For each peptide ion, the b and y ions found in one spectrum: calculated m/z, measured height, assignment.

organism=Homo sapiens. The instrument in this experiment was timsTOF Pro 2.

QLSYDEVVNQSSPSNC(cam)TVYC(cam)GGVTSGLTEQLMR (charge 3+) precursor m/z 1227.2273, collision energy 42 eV
(547.302, 843) y4
(736.315, 418) b6
(777.392, 821) y6
(835.383, 888) b7
(836.395, 545) y15²⁺
(934.452, 455) b8
(947.498, 396) y8
(1165.532, 649) y21²⁺
(1263.585, 239) b11
(1316.594, 1000) y24²⁺

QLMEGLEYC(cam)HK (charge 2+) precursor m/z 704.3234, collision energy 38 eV
(242.150, 579) b2
(373.190, 501) b3
(444.202, 368) y3
(559.254, 1000) b5
(607.266, 438) y4
(672.339, 328) b6
(736.308, 348) y5
(849.392, 318) y6
(906.414, 398) y7
(1035.456, 288) y8
(1166.497, 385) y9

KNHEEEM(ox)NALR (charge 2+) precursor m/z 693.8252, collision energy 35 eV
(473.283, 1000) y4
(620.318, 80) y5
(638.289, 732) b5
(749.361, 848) y6
(878.404, 518) y7
(1007.446, 598) y8
(1144.505, 893) y9

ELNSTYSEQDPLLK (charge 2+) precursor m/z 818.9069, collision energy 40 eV
(357.177, 425) b3
(444.209, 655) b4
(470.334, 1000) y4
(545.257, 471) b5
(585.361, 552) y5
(713.419, 305) y6
(842.462, 454) y7
(929.494, 845) y8
(1092.557, 419) y9
(1193.605, 379) y10
(1394.680, 339) y12

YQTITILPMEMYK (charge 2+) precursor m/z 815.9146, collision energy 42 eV
(292.129, 510) b2
(393.177, 834) b3
(570.259, 683) y4
(607.309, 503) b5
(701.300, 248) y5
(720.393, 572) b6
(798.352, 669) y6
(833.477, 407) b7
(911.437, 1000) y7
(930.529, 634) b8
(1024.521, 393) y8
(1125.568, 427) y9

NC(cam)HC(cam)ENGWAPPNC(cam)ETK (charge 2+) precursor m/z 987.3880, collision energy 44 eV
(412.140, 393) b3
(537.234, 543) y4
(572.170, 700) b4
(651.277, 500) y5
(701.213, 571) b5
(748.329, 679) y6
(815.256, 421) b6
(845.382, 1000) y7
(872.277, 514) b7
(916.419, 907) y8
(1058.357, 428) b8
(1102.499, 329) y9
(1129.394, 721) b9

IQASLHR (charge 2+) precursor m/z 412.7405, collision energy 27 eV
(312.178, 348) y2
(400.219, 384) b4
(425.262, 323) y3
(512.294, 333) y4
(583.331, 1000) y5
(711.390, 283) y6

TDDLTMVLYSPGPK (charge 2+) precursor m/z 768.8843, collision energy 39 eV
(332.109, 68) b3
(398.240, 880) y4
(445.193, 617) b4
(485.272, 1000) y5
(546.241, 819) b5
(648.335, 639) y6
(761.419, 526) y7
(860.488, 774) y8
(889.434, 428) b8
(991.528, 767) y9
(1092.576, 707) y10

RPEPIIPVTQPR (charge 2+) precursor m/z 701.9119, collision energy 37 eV
(400.230, 760) y3
(593.341, 958) b5
(697.399, 893) y6
(706.425, 834) b6
(902.546, 554) b8
(923.567, 1000) y8
(1003.594, 653) b9
(1020.620, 421) y9
(1131.652, 827) b10

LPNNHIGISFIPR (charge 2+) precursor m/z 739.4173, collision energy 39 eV
(272.172, 502) y2
(325.187, 583) b3
(439.230, 676) b4
(532.324, 393) y4
(576.289, 506) b5
(619.356, 575) y5
(689.373, 627) b6
(732.440, 283) y6
(746.394, 332) b7
(789.462, 1000) y7
(859.478, 376) b8
(902.546, 603) y8
(1039.605, 174) y9
(1093.579, 360) b10
(1153.648, 263) y10
(1206.663, 166) b11
(1267.691, 389) y11

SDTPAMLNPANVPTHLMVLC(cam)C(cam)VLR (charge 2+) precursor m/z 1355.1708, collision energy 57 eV
(707.333, 912) y5
(716.328, 510) b7
(830.371, 1000) b8
(927.424, 559) b9
(998.461, 706) b10
(1112.504, 696) b11
(1300.669, 745) y10

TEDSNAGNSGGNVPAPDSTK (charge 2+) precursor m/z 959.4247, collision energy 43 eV
(335.193, 339) y3
(433.157, 418) b4
(547.199, 667) b5
(547.272, 1000) y5
(618.237, 679) b6
(618.309, 461) y6
(675.258, 600) b7
(715.362, 861) y7
(814.430, 497) y8
(876.333, 497) b9
(1042.516, 818) y11
(1129.548, 461) y12
(1203.487, 885) b13
(1300.613, 479) y14
(1371.577, 249) b15

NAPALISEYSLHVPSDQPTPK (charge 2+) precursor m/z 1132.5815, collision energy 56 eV
(354.177, 679) b4
(442.266, 790) y4
(467.261, 1000) b5
(570.325, 759) y5
(580.345, 593) b6
(667.377, 142) b7
(796.420, 290) b8
(869.436, 975) y8
(959.483, 296) b9
(968.505, 543) y9
(1046.515, 265) b10
(1105.564, 469) y10
(1296.658, 389) b12
(1305.680, 401) y12
(1395.727, 185) b13
(1468.743, 376) y13
(1684.818, 148) y15